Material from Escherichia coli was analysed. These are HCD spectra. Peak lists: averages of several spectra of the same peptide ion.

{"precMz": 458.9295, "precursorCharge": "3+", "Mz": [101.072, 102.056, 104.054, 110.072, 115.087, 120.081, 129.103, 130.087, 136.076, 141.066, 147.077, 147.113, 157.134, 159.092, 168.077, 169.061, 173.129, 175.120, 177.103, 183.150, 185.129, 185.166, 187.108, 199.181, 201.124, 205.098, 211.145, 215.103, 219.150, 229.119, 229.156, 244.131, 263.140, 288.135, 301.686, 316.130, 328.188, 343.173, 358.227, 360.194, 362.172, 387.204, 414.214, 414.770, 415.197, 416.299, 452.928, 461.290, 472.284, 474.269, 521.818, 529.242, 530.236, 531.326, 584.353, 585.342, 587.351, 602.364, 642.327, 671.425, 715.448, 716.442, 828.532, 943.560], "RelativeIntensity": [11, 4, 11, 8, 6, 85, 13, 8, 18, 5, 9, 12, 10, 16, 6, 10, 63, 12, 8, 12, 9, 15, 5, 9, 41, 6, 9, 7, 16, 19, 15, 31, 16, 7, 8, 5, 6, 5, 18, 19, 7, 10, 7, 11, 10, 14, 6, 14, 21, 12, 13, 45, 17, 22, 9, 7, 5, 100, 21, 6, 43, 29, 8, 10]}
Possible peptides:
1. QGFVDLLADRLK: 99%
PTMs: none
Calculated monoisotopic mass: 1373.7667 Da
Intensity explained: 65%
Backbone bonds with an ion: 8 of 11
Order not shown by the fragments: Q1-F3, R10-L11
Fragment annotation: y1+ 147.113, y3+ 416.299, y4+ 531.326, y5+ 602.364, y5++ 301.686, y6+ 715.448, y6++ 358.227, y7+ 828.532, y7++ 414.770, y8+ 943.560, y8++ 472.284, y9++ 521.818, y1-H2O+ 129.103, y1-NH3+ 130.087, y5-H2O+ 584.353, y5-NH3+ 585.342, b2-H2O+ 168.077, b2-NH3+ 169.061, b3-NH3+ 316.130, b4-H2O+ 414.214, b4-NH3+ 415.197, b5-H2O+ 529.242, b6-H2O+ 642.327, a1+ 101.072, precursor-H2O+++ 452.928, int LA-CO 157.134, int GF-CO 177.103, int LA 185.129, int VD-CO 187.108, int DL-CO 201.124, int GF 205.098, int VD 215.103, int DL 229.119, int VDL 328.188, int ADR 343.173, int FVD 362.172, imm F 120.081, y6+ iso1 716.442